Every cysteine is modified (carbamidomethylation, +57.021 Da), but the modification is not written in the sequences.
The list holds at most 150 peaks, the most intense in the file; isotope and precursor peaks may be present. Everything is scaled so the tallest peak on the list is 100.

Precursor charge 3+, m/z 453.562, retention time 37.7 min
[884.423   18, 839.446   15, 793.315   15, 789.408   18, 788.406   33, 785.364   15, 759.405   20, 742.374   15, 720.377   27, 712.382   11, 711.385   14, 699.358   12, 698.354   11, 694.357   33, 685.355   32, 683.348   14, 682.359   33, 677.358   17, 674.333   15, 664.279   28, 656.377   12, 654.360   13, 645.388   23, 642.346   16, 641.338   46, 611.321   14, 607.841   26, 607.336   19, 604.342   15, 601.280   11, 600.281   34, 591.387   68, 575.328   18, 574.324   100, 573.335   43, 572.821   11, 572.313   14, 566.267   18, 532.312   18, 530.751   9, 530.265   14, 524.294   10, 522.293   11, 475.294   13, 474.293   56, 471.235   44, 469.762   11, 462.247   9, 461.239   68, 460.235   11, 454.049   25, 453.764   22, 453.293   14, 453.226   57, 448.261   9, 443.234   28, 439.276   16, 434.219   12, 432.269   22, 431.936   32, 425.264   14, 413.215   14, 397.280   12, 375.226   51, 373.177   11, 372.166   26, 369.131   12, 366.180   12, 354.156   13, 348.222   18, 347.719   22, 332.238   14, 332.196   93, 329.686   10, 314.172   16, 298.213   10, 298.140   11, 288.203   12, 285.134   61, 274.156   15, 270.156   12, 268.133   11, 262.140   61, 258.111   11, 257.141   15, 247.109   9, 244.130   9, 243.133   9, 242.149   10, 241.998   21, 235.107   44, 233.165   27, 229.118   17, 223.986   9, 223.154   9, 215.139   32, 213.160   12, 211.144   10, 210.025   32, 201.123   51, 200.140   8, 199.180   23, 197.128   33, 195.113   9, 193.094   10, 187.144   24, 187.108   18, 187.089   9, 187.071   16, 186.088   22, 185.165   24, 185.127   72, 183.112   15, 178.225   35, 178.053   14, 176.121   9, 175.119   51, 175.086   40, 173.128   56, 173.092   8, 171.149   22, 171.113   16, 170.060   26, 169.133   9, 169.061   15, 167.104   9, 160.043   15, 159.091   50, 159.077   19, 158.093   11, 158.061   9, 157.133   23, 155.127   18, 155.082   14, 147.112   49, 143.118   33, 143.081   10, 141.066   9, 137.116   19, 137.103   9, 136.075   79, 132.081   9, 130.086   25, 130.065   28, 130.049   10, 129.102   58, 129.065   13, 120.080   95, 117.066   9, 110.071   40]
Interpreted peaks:
mz,ion
110.07,imm H
120.08,imm F
185.13,y1
257.14,a2
285.13,b2
332.20,y2
354.16,b3-H2O
372.17,b3
443.23,y3-H2O
461.24,y3
471.24,b4
574.32,y4
575.33,y4 isotope
600.28,b5
601.28,b5 isotope
611.32,y10(2+)
685.36,y5-NH3
742.37,y6-NH3
759.41,y6
785.36,b7
Plausible peptides: {"HFSVEGQLEFR[+10.0083]": 0.99}
Calculated mass: 1357.6654 Da
Explained intensity: 23%
Bond coverage: 9 of 10
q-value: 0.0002
Order not shown by the fragments: G6-Q7

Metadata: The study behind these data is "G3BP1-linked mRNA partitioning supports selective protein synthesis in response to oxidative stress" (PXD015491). Species of origin: Homo sapiens. The sample: strain: PC-3; material: cells; extract: streptavidin pull-down of APEX-biotinylated proteins; silac mix: light empty-vector APEX control and heavy APEX-G3BP1. Cleaved with trypsin. Instrument: Orbitrap Fusion Lumos, HCD.